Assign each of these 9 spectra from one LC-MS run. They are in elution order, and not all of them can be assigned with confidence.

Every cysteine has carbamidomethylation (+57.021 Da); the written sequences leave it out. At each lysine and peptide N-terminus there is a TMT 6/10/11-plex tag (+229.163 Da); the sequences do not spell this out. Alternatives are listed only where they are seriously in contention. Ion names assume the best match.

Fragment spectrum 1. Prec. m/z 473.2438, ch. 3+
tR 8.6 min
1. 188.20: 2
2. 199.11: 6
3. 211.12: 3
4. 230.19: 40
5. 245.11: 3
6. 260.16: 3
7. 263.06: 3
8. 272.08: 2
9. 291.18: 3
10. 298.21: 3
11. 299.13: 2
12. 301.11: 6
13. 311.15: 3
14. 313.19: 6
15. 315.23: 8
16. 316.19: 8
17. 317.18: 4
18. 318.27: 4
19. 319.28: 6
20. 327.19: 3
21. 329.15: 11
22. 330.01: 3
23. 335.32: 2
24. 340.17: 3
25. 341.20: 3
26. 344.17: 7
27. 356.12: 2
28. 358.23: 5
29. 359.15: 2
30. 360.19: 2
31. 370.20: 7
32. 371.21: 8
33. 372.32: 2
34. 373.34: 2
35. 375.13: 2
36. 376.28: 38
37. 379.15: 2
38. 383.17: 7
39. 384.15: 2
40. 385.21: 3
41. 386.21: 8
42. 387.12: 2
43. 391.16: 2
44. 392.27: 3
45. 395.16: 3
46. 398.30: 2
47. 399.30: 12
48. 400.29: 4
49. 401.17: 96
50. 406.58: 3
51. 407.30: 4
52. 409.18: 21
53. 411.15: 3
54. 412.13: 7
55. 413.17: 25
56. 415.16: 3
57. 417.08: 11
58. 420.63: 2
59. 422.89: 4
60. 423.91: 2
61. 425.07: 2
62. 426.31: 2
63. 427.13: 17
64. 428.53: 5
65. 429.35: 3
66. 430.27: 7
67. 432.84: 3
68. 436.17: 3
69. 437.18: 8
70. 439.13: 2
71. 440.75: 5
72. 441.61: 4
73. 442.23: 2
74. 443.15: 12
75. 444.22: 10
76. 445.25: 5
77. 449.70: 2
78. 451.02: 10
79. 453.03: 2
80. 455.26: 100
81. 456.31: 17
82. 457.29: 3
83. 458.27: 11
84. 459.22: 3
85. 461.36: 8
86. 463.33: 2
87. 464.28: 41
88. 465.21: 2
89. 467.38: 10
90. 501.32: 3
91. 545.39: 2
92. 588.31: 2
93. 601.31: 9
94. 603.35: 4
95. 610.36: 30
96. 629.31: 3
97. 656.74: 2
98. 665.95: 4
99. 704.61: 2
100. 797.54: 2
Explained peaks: -
ID: unknown
Neutral mass: 1416.710 Da

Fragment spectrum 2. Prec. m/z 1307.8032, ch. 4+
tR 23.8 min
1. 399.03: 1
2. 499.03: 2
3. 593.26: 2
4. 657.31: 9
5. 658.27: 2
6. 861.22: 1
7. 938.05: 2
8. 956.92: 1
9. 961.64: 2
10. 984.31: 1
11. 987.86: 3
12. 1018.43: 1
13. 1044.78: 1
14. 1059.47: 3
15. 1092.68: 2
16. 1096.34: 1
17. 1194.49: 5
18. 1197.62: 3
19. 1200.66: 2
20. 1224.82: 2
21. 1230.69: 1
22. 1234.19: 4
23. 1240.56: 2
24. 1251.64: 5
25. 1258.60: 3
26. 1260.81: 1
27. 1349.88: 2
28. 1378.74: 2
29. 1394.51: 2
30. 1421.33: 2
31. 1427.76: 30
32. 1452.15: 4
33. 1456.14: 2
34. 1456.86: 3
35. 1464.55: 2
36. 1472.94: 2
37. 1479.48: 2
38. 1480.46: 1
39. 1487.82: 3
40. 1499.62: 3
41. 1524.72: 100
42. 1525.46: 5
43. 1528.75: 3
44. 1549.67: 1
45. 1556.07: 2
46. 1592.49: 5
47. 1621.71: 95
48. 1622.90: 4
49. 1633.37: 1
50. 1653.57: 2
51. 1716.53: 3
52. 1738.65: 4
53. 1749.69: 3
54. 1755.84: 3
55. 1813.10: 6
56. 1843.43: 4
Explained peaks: -
ID: no confident match
Neutral mass: 5227.184 Da

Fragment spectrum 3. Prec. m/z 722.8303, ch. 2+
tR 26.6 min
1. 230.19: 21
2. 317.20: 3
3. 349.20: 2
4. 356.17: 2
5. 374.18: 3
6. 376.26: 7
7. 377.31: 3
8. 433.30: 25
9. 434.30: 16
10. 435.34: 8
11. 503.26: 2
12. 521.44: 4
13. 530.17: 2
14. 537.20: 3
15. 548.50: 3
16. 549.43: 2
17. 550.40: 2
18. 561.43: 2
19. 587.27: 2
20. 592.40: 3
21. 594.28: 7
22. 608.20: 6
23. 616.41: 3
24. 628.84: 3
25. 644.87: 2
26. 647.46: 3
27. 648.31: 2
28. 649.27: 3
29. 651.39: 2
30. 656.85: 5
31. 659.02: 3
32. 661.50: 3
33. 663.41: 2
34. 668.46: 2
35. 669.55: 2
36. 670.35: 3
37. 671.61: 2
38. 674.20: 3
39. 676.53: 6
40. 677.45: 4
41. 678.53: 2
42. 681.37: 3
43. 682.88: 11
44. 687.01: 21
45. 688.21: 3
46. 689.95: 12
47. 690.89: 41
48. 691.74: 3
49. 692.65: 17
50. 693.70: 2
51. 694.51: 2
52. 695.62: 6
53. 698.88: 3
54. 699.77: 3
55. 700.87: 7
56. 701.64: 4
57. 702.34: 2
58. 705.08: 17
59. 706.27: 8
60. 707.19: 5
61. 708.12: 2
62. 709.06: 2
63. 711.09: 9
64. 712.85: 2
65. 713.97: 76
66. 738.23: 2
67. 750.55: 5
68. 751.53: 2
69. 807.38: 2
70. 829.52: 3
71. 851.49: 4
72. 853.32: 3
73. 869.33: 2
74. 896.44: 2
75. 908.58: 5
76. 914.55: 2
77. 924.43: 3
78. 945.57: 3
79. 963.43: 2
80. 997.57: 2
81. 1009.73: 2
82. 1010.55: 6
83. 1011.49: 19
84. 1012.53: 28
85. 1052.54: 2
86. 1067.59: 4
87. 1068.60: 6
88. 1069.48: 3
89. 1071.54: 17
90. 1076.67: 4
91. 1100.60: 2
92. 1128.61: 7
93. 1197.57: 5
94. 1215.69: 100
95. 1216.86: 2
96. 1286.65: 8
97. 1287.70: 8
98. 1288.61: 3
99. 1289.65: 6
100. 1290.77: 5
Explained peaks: -
ID: no confident match
Neutral mass: 1443.646 Da

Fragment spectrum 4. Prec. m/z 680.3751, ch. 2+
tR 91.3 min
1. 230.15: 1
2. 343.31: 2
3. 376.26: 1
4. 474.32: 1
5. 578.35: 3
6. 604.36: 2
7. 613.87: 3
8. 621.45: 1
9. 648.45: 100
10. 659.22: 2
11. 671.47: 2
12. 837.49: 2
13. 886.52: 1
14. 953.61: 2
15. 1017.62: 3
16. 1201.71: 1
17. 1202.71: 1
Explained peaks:
343.31	b1
376.26	y1
474.32	b2
604.36	b3-NH3
621.45	b3
837.49	b5
1017.62	y6
ID: IMFSEM(ox)K (0.90)
Molecular formula: C55[13C]8H104N10[15N]2O16S2; Calculated mass: 1358.7344 Da; Mass error: +0.9 ppm; Matched intensity: 10%; Cleavages seen: 5 of 6; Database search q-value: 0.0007; Organism: Homo sapiens; Neutral mass: 1358.736 Da

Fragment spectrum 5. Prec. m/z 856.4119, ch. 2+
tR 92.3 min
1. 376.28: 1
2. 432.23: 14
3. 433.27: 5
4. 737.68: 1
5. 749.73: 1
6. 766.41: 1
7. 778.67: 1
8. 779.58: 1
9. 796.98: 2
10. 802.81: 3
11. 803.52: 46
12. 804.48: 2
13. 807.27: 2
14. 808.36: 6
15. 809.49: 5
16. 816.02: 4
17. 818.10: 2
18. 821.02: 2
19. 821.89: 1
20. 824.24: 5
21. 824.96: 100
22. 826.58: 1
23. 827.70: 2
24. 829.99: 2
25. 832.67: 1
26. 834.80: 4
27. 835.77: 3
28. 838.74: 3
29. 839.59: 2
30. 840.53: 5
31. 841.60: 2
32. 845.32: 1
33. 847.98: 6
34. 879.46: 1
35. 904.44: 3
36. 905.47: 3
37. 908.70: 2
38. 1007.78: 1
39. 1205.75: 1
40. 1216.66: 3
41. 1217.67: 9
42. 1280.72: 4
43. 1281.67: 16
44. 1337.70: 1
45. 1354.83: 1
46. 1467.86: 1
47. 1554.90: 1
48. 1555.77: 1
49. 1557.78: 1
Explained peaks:
432.23	b2
433.27	b2 iso1
808.36	y7
904.44	b6
905.47	y8-H2O
1280.72	y11
ID: SDPLM(ox)DTLSSMNR (0.90)
Molecular formula: C66[13C]4H119N18[15N]O26S2; Calculated mass: 1710.8120 Da; Mass error: -1.6 ppm; Matched intensity: 12%; Cleavages seen: 2 of 12; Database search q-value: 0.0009; Organism: Homo sapiens; Neutral mass: 1710.809 Da

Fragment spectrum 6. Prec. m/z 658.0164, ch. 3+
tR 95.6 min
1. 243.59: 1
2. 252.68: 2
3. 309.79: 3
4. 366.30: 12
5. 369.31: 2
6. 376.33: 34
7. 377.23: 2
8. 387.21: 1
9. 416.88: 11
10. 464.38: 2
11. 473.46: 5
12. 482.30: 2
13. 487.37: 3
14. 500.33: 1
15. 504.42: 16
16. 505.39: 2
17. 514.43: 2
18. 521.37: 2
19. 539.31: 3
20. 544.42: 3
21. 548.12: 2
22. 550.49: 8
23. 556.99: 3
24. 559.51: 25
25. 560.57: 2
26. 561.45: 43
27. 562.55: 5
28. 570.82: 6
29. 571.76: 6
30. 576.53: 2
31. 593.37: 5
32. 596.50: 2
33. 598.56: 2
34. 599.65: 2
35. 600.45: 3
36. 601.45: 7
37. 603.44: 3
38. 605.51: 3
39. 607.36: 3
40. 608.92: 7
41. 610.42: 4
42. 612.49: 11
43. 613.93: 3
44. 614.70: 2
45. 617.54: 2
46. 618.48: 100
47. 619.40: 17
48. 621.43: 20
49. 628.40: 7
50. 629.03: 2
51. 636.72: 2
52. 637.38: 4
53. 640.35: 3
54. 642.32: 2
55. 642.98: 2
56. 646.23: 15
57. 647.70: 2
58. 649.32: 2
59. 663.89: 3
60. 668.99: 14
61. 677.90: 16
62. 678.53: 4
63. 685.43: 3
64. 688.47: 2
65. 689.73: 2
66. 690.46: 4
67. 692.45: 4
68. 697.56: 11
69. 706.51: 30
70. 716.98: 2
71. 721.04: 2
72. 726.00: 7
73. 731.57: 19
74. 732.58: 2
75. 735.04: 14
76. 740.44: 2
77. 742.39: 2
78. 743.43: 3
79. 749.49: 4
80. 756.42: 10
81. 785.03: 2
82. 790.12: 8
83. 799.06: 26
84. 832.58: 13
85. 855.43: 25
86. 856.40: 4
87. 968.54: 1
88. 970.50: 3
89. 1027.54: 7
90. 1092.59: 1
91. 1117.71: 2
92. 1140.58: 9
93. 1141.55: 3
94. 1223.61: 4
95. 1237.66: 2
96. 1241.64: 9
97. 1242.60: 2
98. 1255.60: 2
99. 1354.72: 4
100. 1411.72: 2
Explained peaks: -
ID: no reliable match
Neutral mass: 1971.027 Da

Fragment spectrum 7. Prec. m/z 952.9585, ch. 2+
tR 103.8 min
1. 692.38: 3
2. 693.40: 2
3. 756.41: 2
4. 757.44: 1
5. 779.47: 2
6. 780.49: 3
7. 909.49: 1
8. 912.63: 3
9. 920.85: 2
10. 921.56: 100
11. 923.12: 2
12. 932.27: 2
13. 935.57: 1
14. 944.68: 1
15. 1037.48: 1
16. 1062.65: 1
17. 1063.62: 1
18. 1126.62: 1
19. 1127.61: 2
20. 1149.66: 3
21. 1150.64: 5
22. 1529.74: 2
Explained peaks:
756.41	b4
757.44	b4 iso1
779.47	y7
1126.62	b7
1149.66	y10
ID: M(ox)YTDIQEPMFSAAR (0.60)
Neutral mass: 1903.902 Da

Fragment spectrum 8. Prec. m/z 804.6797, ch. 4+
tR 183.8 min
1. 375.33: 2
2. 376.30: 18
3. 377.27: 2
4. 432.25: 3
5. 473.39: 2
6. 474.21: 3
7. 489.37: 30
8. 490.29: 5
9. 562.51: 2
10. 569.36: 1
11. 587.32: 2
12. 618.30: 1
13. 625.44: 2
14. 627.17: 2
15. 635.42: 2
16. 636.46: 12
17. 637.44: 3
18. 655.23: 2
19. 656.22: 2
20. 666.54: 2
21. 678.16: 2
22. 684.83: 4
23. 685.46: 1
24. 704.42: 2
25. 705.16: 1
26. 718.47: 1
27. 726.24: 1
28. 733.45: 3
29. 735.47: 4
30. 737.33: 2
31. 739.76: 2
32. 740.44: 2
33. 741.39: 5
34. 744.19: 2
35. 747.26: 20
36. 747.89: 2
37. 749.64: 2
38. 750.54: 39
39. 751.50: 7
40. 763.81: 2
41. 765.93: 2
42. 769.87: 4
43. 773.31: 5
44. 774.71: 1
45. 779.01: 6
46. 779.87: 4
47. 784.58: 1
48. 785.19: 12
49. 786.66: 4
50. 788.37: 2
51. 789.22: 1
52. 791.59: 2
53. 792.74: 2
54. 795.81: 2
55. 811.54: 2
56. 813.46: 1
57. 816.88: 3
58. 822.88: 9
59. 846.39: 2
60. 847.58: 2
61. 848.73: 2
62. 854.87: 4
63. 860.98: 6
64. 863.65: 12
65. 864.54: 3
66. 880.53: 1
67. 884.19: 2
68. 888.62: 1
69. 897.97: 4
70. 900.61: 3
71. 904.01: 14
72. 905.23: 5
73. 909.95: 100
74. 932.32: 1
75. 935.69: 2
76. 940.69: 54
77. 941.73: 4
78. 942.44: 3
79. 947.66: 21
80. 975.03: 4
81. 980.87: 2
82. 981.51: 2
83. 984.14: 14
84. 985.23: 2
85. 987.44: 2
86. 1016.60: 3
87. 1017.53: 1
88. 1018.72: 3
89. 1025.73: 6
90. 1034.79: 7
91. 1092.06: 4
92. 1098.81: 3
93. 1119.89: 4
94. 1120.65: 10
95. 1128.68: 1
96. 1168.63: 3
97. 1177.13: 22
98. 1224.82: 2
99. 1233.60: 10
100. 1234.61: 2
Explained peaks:
376.30	y1
377.27	y1 iso1
489.37	y2
490.29	y2 iso1
636.46	y3
637.44	y3 iso1
733.45	y4-NH3
750.54	y4
751.50	y4 iso1
779.01	b13^2
863.65	y5
940.69	b16^2
984.14	b17^2
1233.60	b22^2
ID: IEPELDGSAQVTSHDASTNGLINFIK at M+1 (0.90)
Molecular formula: C135[13C]8H230N34[15N]2O47; Calculated mass: 3213.6923 Da; Matched intensity: 35%; Cleavages seen: 8 of 25; Neutral mass: 3214.690 Da (M+1 peak)

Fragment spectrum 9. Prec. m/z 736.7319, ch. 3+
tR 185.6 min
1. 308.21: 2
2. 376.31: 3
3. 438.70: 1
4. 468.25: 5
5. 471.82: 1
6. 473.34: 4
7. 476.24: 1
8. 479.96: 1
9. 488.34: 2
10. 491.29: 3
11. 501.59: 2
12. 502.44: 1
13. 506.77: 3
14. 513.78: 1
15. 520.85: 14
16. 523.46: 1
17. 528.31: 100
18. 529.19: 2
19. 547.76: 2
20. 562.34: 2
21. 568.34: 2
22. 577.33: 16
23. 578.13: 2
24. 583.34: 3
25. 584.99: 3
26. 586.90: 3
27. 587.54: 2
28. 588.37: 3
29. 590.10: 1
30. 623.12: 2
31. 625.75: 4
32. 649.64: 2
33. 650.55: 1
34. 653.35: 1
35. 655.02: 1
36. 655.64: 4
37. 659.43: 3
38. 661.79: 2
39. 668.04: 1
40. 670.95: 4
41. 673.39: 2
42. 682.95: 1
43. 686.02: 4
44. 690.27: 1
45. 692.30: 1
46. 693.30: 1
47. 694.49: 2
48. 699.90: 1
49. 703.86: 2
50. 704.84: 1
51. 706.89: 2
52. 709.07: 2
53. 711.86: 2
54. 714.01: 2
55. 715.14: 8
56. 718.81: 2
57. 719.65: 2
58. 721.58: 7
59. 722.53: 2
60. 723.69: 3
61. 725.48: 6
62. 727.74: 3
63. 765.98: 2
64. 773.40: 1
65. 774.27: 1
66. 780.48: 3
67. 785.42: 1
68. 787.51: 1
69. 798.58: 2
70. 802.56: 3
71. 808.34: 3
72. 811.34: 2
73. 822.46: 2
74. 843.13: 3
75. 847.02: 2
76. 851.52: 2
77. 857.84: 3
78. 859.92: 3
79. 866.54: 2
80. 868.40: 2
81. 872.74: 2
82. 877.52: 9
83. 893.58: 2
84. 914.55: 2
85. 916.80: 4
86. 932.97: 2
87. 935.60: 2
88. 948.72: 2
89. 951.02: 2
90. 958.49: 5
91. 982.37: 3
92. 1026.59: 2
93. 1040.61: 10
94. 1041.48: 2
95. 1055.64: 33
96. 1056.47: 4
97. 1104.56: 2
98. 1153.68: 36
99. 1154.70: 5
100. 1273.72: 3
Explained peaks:
376.31	y1
473.34	y2
491.29	a3
520.85	b8^2
528.31	y7^2
568.34	b9-H2O^2
577.33	b9^2
584.99	y8^2
588.37	y3
877.52	b7
958.49	y6
1040.61	b8
1041.48	b8 iso1
1055.64	y7
1056.47	y7 iso1
1153.68	b9
1154.70	b9 iso1
ID: ASMTLSGYLPPLCDPK (0.95)
Molecular formula: C93[13C]8H164N20[15N]2O28S2; Calculated mass: 2207.1736 Da; Mass error: +0.1 ppm; Matched intensity: 57%; Cleavages seen: 7 of 15; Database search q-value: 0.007; Organism: Homo sapiens; Neutral mass: 2207.174 Da

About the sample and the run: In terms of species, the sample is from Homo sapiens. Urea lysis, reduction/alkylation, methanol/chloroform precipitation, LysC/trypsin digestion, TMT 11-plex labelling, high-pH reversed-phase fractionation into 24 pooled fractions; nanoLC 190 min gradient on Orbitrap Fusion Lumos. Digest: trypsin. The instrument in this experiment was Orbitrap Fusion Lumos; ions were fragmented by CID. Fragment m/z values are accurate only to about 0.5.